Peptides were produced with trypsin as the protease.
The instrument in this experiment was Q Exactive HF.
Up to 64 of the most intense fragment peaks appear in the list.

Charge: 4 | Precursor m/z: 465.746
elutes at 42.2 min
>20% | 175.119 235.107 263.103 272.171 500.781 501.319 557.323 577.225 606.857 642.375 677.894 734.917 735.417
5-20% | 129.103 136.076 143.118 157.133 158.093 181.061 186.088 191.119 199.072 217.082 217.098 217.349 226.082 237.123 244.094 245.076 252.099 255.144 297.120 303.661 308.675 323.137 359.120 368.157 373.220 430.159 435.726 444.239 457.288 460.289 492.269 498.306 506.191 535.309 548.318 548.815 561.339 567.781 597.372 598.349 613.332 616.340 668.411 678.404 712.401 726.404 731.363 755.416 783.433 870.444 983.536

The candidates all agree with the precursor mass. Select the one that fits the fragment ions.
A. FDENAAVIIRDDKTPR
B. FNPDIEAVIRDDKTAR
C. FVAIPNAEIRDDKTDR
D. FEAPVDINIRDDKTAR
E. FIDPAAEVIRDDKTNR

A.

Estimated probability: 99%
Ions assigned: 158.09 [y1-NH3] | 175.12 [y1] | 186.09 [int(NA)] | 217.08 [int(DE-CO)] | 226.08 [int(EN-H2O)] | 235.11 [a2] | 244.09 [int(EN)] | 245.08 [int(DE)] | 255.14 [y2-NH3] | 263.10 [b2] | 272.17 [y2] | 308.68 [y5 2+] | 359.12 [int(DEN)] | 373.22 [y3] | 430.16 [int(DENA)] | 435.73 [y7-NH3 2+] | 444.24 [y7 2+] | 492.27 [y8-NH3 2+] | 498.31 [int(IIRD)] | 500.78 [y8 2+] | 501.32 [y4] | 506.19 [b4] | 548.32 [y9-H2O 2+] | 557.32 [y9 2+] | 577.23 [b5] | 598.35 [y10-NH3 2+] | 606.86 [y10 2+] | 616.34 [y5] | 642.38 [y11 2+] | 677.89 [y12 2+] | 726.40 [y13-NH3 2+] | 731.36 [y6] | 734.92 [y13 2+] | 735.42 [y13 2+ M+1] | 870.44 [y7-NH3] | 983.54 [y8-NH3]